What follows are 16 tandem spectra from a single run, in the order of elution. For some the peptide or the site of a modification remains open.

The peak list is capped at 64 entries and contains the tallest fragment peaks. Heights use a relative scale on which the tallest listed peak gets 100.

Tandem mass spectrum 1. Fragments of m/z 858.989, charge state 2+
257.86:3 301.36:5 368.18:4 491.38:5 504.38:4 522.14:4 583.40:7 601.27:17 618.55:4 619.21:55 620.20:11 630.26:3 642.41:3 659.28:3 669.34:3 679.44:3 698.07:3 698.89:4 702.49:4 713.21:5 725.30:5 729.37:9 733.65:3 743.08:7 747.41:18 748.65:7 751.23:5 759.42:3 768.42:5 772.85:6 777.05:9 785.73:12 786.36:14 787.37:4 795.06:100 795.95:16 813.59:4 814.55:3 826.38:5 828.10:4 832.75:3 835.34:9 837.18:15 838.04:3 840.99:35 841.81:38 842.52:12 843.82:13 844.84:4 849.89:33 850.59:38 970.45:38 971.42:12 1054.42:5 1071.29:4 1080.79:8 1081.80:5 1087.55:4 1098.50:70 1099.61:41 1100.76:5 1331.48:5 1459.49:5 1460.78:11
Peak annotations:
mz,ion
522.14,y6
619.21,y7 +P
747.41,y8 +K
1087.55,y11 +VIK
630.26,b6
729.37,b7 +V
842.52,b8 +I
970.45,b9 +K
1098.50,b10 +K
786.36,b16++
601.27,y7-H2O
1080.79,b10-H2O
777.05,b16-H2O++
849.89,precursor-H2O++
620.20,y7 M+1
971.42,b9 M+1
1081.80,b10-H2O M+1
1099.61,b10 M+1
Peptide: TRPSSTVIKKPSGGSSK
Probability correct: 99%
PTMs: none
Molecular formula: C72H129N23O25
Intensity explained: 45%
Species: Homo sapiens

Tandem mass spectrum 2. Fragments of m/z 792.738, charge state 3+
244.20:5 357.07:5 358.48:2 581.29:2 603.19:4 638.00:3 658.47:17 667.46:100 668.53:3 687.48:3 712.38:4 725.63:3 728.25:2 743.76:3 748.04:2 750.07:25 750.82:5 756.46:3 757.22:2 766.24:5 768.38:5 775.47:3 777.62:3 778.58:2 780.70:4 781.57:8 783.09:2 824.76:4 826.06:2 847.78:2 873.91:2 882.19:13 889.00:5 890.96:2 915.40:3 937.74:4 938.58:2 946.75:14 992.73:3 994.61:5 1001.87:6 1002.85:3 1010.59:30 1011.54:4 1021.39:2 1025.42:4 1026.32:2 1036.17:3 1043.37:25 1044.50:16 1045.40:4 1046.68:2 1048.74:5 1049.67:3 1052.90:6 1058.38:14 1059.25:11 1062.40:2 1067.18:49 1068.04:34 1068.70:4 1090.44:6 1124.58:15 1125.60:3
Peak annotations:
mz,ion
667.46,y12++
768.38,y14++ +SD
824.76,y15++ +L
882.19,y16++ +N
946.75,y17++ +E
1124.58,y20++ +LDK
750.07,y20+++
728.25,b6
1043.37,b9 +LSD
1067.18,b19++
658.47,y12-H2O++
1025.42,b9-H2O
1010.59,y18++ or b18++
1058.38,b19-NH3++ or b19-H2O++
1044.50,b9 M+1
Peptide: KLDKENLSDERASGQSC(cam)TLPK
Probability correct: 99%
PTMs: carbamidomethylation on C17
Molecular formula: C97H166N30O37S
Intensity explained: 61%
Species: Homo sapiens

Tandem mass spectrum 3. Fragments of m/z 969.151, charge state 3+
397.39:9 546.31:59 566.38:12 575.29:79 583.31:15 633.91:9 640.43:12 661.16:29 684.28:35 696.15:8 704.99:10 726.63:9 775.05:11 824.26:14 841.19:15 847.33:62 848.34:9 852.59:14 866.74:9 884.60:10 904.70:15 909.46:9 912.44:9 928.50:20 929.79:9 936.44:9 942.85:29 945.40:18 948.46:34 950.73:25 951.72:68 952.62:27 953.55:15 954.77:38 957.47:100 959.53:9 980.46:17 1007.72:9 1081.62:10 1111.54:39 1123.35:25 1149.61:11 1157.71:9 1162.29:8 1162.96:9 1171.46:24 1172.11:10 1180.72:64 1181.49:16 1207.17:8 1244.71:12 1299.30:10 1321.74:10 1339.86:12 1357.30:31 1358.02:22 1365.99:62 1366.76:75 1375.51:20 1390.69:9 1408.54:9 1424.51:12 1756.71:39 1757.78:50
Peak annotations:
mz,ion
546.31,y4
661.16,y5 +D
847.33,y7 +GE
575.29,y10++ +SSK
1408.54,y13 +SGD
704.99,y13++
841.19,y17++
1111.54,y24++
1162.29,y25++ +T
1375.51,y29++
583.31,b5
684.28,b6 +T
909.46,b9 +PAG
980.46,b10 +A
1081.62,b11 +T
1756.71,b20
1123.35,b25++
1180.72,b26++ +D
1244.71,b27++ +K
1365.99,b29++ +QD
1171.46,b26-H2O++
1357.30,b29-H2O++
848.34,y7 M+1
1757.78,b20 M+1
Peptide: RVTLLTPAGATGSGGGTSGDSSKGEDKQDR
Probability correct: 99%
PTMs: none
Molecular formula: C116H197N39O48
Intensity explained: 49%
Species: Homo sapiens

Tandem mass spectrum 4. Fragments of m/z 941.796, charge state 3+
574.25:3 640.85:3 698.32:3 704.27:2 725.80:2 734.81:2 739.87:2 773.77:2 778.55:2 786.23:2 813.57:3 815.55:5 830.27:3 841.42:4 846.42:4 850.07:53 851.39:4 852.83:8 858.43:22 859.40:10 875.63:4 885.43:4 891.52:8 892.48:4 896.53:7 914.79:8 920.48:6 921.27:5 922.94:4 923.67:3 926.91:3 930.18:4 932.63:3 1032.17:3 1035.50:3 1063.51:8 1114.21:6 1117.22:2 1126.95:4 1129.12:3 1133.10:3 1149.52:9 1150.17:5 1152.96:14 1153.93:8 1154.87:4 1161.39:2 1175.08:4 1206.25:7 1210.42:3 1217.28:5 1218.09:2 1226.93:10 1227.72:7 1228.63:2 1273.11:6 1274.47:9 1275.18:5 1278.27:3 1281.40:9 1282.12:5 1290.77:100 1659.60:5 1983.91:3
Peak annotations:
mz,ion
704.27,y13++
896.53,y17++
1063.51,y20++ +GNY
1114.21,y21++ +T
1149.52,y22++ +A
1206.25,y23++ +L
1274.47,y24++ +H
850.07,y24+++
698.32,b6
1290.77,b24++
851.39,b8-H2O
1281.40,b24-H2O++
Peptide: FKHLATGNYLAAEENPSYKGDASDPK
Probability correct: 90%
PTMs: none
Molecular formula: C125H187N33O42
Intensity explained: 47%
Species: Homo sapiens

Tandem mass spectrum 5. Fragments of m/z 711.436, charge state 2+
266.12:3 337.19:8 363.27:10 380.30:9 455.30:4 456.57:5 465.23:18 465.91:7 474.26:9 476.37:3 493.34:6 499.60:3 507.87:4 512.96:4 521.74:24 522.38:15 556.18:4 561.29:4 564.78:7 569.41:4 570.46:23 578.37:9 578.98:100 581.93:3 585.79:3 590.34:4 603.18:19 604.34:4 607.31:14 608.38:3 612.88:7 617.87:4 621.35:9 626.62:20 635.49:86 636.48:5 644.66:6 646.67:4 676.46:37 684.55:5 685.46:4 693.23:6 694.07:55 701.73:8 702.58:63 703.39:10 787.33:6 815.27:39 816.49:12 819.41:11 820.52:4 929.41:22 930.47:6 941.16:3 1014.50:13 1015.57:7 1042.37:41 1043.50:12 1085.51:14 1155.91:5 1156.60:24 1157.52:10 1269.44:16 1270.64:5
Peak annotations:
mz,ion
815.27,y7
465.91,y8++ +D
522.38,y9++ +L
1156.60,y10 +L
578.98,y10++
266.12,b3 +AGH
607.31,b6 +LLD
474.26,b5-H2O
702.58,precursor-H2O++
608.38,b6 M+1
1157.52,y10 M+1
Peptide: AGHLLDLLKTRGK
Probability correct: 90%
PTMs: none
Molecular formula: C63H112N20O17
Intensity explained: 31%
Species: Homo sapiens

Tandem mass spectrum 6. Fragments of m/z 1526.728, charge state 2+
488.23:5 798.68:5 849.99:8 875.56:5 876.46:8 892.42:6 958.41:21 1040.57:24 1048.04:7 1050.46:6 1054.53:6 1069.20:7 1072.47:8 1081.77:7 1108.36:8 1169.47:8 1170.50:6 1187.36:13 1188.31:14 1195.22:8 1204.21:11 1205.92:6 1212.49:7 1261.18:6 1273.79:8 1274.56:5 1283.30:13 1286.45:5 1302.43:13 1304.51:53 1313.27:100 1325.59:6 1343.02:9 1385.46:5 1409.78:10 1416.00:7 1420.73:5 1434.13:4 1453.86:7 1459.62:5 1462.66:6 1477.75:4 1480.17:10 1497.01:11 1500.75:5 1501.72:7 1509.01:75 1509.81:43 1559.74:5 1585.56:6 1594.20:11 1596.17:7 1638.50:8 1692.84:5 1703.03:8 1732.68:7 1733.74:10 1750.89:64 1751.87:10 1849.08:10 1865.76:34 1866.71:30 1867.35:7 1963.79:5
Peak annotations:
mz,ion
488.23,y4
1040.57,y9
1325.59,y11 +RE
1750.89,y16
1865.76,y17 +D
1048.04,y19++ +ND
1212.49,y22++ +SLE
1313.27,y24++ +SN
958.41,b9
1072.47,b10 +N
1187.36,b11 +D
1302.43,b12 +D
1283.30,b24++
1732.68,y16-H2O
1733.74,y16-NH3
1963.79,y18-NH3
1054.53,b10-H2O
1169.47,y10 or b11-H2O
1751.87,y16 M+1
1866.71,y17 M+1
Peptide: KALDSNSLENDDLSAPGREPGHFNPESR
Probability correct: 90%
PTMs: none
Molecular formula: C127H198N40O48
Intensity explained: 46%
Species: Homo sapiens

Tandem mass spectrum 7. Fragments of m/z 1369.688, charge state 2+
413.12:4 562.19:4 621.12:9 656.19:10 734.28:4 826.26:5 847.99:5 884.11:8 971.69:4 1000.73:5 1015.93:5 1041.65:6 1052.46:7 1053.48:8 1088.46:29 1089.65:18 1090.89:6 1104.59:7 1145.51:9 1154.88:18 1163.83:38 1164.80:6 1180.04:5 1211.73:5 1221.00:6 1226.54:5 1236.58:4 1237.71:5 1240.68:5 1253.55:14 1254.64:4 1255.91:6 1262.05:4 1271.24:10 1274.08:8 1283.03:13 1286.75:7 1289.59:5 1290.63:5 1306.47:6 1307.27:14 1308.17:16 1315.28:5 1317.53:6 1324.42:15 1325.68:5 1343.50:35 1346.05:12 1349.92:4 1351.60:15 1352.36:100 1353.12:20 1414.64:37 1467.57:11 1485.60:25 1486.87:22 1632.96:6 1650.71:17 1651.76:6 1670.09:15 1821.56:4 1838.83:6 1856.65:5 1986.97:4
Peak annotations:
mz,ion
562.19,y5
734.28,y7 +AT
1088.46,y10 +KLL
1317.53,y12 +ND
1414.64,y13 +P
1485.60,y14 +A
1670.09,y16 +AI
1163.83,y22++
1221.00,y23++ +D
1289.59,y24++ +H
413.12,b3 +C(cam)HD
656.19,b5 +KD
1253.55,b11
1324.42,b12 +A
1650.71,b15 +PND
1283.03,b24++
1467.57,y14-H2O
1838.83,y18-NH3
1052.46,b9-NH3
1236.58,b11-NH3
1306.47,b12-H2O
1986.97,b18-H2O
1089.65,y10 M+1
1254.64,b11 M+1
Peptide: C(cam)HDKDINSVAIAPNDKLLATGSQDR
Probability correct: 99%
PTMs: carbamidomethylation on C1
Molecular formula: C113H188N36O41S
Intensity explained: 41%
Species: Homo sapiens

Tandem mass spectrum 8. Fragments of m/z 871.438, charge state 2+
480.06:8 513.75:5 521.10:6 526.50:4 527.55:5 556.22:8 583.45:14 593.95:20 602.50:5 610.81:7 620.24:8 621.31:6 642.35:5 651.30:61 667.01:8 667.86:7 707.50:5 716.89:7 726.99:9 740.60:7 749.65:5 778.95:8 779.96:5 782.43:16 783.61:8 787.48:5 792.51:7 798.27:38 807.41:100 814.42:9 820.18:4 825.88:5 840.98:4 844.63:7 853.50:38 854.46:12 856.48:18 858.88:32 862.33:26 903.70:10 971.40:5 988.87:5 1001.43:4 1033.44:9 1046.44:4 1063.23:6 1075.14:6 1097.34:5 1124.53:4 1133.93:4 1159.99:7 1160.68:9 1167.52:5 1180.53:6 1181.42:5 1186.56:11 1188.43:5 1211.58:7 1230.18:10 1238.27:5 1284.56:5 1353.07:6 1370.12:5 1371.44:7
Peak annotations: -
Peptide: not identified

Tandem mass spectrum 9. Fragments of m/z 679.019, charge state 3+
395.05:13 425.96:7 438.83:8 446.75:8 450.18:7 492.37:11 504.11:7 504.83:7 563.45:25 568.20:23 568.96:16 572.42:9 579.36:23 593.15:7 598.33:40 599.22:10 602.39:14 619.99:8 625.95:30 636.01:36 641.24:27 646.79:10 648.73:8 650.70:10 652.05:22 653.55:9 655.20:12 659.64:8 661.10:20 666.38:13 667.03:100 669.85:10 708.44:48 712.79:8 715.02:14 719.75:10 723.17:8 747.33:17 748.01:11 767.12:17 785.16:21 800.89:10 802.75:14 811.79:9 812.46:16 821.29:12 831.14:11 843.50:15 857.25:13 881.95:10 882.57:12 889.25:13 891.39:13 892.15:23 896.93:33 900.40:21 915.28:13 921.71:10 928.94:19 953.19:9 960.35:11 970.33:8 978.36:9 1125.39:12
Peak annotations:
mz,ion
450.18,y3 +KFR
579.36,y4 +E
708.44,y5 +E
821.29,y6 +I
504.11,y8++ +DA
568.20,y9++ +K
625.95,y10++ +D
747.33,y12++ +KD
811.79,y13++ +E
896.93,y15++ +GL
598.33,y15+++
636.01,y16+++ +L
900.40,b8
572.42,b10++ +KD
Peptide: ELGLEKDDKDAIEEKFR
Probability correct: 99%
PTMs: none
Molecular formula: C88H143N23O32
Intensity explained: 30%
Species: Homo sapiens

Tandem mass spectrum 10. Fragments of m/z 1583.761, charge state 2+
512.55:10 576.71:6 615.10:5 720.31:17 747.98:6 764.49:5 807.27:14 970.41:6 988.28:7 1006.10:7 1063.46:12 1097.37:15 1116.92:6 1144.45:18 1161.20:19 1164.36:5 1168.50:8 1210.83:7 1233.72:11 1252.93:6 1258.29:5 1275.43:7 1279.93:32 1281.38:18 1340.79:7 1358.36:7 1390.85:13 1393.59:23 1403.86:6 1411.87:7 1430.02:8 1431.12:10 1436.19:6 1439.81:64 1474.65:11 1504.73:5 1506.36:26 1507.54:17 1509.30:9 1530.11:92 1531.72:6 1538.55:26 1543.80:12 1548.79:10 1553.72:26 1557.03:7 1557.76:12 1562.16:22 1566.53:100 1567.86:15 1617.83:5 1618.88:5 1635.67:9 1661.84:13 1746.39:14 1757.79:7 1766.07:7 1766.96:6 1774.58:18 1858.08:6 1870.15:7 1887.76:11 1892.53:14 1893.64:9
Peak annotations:
mz,ion
807.27,y8
1393.59,y13
1506.36,y14 +I
1635.67,y15 +E
1892.53,y17 +KE
747.98,b6
1161.20,b10
1531.72,b13 +LKE
1430.02,y26-H2O++
988.28,b8-NH3
1507.54,y14 M+1
1893.64,y17 M+1
Peptide: C(cam)EYSAHKEGVLKEEILLAC(cam)EGGTGTC(cam)VR
Probability correct: 90%
PTMs: carbamidomethylation on C1, carbamidomethylation on C19 and carbamidomethylation on C26
Molecular formula: C132H216N38O46S3
Intensity explained: 17%
Species: Homo sapiens

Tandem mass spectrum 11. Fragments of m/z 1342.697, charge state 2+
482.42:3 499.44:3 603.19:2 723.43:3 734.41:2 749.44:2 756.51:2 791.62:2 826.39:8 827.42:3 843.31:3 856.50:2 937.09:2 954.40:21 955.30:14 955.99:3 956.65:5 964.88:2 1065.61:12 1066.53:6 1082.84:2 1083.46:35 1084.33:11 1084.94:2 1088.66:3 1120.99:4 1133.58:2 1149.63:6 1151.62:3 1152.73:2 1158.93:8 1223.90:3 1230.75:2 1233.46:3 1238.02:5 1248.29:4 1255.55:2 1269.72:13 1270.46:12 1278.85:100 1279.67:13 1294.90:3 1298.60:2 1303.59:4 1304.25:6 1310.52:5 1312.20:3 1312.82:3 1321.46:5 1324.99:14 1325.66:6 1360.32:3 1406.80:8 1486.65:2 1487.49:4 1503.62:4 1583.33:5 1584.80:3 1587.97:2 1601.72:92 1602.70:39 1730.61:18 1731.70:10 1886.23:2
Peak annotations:
mz,ion
954.40,y8
1083.46,y9 +E
1602.70,y14
734.41,b8
1486.65,b15
1601.72,b16 +D
1730.61,b17 +E
1269.72,b24++
603.19,b6-NH3
1151.62,b12-H2O
1065.61,y9-H2O or b11-NH3
955.30,y8 M+1
1084.33,y9 M+1
1731.70,b17 M+1
Peptide: VLRPPGGGSNFSLGFDEPTEQPVRK
Probability correct: 90%
PTMs: none
Molecular formula: C119H186N34O37
Intensity explained: 47%
Species: Homo sapiens

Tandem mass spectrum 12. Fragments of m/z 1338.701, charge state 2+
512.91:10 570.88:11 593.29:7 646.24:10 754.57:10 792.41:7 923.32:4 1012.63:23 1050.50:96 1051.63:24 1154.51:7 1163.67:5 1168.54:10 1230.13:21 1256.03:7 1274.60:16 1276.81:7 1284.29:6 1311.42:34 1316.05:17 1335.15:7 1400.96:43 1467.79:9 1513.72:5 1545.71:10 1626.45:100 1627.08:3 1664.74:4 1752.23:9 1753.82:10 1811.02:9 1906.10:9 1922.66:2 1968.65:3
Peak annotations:
mz,ion
754.57,y6
1050.50,y9 +PAQ
1163.67,y10 +I
1276.81,y11 +L
1753.82,y15
1274.60,y22++
923.32,b8
1154.51,b10 +AC(cam)
1513.72,b13 +DML
1626.45,b14 +I
1922.66,b17 +PAQ
1664.74,y14-H2O
792.41,b7-H2O
1051.63,y9 M+1
Peptide: KIEAAHC(cam)LAC(cam)DMLIPAQPQLLQR
Probability correct: 90%
PTMs: carbamidomethylation on C7 and carbamidomethylation on C10
Molecular formula: C115H194N34O33S3
Intensity explained: 54%
Species: Homo sapiens

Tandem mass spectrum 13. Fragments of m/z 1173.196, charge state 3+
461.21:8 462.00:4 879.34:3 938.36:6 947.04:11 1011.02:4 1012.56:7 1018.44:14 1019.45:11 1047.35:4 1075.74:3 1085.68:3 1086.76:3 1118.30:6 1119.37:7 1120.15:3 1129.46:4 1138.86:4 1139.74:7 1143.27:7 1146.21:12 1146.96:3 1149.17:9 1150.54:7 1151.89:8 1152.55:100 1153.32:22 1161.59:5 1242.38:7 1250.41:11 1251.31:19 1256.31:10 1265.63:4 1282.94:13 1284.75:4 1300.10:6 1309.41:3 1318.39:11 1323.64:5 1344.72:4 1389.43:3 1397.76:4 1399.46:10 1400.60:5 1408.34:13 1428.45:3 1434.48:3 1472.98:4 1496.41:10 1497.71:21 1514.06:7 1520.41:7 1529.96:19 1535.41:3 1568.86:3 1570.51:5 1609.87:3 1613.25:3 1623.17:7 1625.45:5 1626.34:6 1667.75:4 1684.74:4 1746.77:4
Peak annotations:
mz,ion
461.21,y3 +WKK
947.04,y16++
1250.41,y21++
1018.44,b9
1256.31,b22++
1284.75,b23++ +G
1496.41,y12 or b13
1019.45,b9 M+1
Peptide: M(ox)KSEPDKADPFSFEGPEIVDC(cam)DGC(cam)TIDWKK
Probability correct: 90%
PTMs: oxidation on M1, carbamidomethylation on C21 and carbamidomethylation on C24
Molecular formula: C152H229N37O53S3
Intensity explained: 15%
Species: Homo sapiens

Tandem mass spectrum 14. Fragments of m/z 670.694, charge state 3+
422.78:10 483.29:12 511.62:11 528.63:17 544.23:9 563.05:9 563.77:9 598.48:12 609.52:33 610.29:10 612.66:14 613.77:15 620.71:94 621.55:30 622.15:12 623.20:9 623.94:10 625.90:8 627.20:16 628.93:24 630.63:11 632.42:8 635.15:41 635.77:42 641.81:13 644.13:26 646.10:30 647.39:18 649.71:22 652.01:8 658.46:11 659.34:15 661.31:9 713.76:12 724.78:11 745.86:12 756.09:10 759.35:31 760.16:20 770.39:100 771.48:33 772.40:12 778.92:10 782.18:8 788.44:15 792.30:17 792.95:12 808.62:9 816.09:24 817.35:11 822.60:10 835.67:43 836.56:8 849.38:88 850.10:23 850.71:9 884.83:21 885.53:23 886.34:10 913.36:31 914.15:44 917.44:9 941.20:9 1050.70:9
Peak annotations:
mz,ion
770.39,y7
885.53,y8 +D
849.38,y14++
913.36,y15++ +K
609.52,y15+++
620.71,b10++
483.29,y4-H2O
771.48,y7 M+1
886.34,y8 M+1
Peptide: ALKDFWNLHDPTALNVR
Probability correct: 90%
PTMs: none
Molecular formula: C92H140N26O25
Intensity explained: 33%
Species: Homo sapiens

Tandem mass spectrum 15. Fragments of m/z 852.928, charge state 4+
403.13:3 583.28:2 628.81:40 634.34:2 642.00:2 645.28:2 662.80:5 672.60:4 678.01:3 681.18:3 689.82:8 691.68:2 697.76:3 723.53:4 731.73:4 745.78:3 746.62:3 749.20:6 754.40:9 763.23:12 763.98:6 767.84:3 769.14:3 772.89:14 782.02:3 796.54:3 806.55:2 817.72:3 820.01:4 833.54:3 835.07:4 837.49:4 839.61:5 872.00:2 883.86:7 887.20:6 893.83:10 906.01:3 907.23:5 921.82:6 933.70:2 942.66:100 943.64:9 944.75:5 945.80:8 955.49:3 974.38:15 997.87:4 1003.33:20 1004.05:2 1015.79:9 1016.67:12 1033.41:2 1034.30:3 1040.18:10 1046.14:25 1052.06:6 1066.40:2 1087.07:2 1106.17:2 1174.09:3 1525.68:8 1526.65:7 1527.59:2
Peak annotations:
mz,ion
583.28,y11++
893.83,y17++
942.66,y18++ +P
628.81,y18+++
1015.79,y19++ +F
974.38,y27+++
1003.33,y28+++ +S
1046.14,y29+++ +Q
689.82,b12++
1525.68,b13 +F
763.23,b13++
754.40,b13-H2O++
1526.65,b13 M+1
Peptide: C(cam)LQSGTLFRDEAFPPVPQSLGYKDLGPNSSK
Probability correct: 90%
PTMs: carbamidomethylation on C1
Molecular formula: C151H234N40O48S
Intensity explained: 56%
Species: Homo sapiens

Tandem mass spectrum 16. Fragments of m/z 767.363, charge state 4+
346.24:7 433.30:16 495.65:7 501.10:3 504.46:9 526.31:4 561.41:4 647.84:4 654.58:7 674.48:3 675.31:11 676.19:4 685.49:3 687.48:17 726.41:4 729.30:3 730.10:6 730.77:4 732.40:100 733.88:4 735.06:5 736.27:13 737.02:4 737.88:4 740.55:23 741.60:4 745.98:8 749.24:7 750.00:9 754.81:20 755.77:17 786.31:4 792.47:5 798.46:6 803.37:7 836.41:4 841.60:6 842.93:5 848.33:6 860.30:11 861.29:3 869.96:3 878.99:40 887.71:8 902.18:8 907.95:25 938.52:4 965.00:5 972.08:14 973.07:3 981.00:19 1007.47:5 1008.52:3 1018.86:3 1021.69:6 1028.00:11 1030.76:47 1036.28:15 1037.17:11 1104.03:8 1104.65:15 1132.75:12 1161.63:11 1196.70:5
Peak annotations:
mz,ion
346.24,y3 +GNR
433.30,y4 +S
561.41,y5 +Q
675.31,y6 +N
803.37,y8 +GA
860.30,y9 +G
1007.47,y10 +F
504.46,y10++
740.55,y20+++
501.10,b4
848.33,b7 +SFI
981.00,b16++
1030.76,b17++ +V
687.48,b17+++
1104.03,b18++ +F
1132.75,b19++ +G
1196.70,b21++ +GA
907.95,b24+++ +NQS
729.30,y7-NH3
786.31,y8-NH3
972.08,b16-H2O++
878.99,b23+++ or b15-H2O++
887.71,y16++ or b15++
676.19,y6 M+1
861.29,y9 M+1
1008.52,y10 M+1
Peptide: YEHASFIPSC(cam)TPDRIWVFGGANQSGNR
Probability correct: 99%
PTMs: carbamidomethylation on C10
Molecular formula: C135H196N40O41S
Intensity explained: 47%
Species: Homo sapiens

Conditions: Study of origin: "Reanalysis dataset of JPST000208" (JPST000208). Sampled organism(s): Homo sapiens. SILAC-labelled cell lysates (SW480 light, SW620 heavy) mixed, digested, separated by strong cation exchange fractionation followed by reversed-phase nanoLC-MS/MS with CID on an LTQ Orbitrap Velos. Conditions of this sample: material: cultured cells; health: colorectal cancer; mixed cell lines: SW480 (non-metastatic) and SW620 (metastatic). Protease: trypsin. What were the spectra measured on? LTQ Orbitrap Velos. The fragment scans are low resolution (about ±0.5 m/z).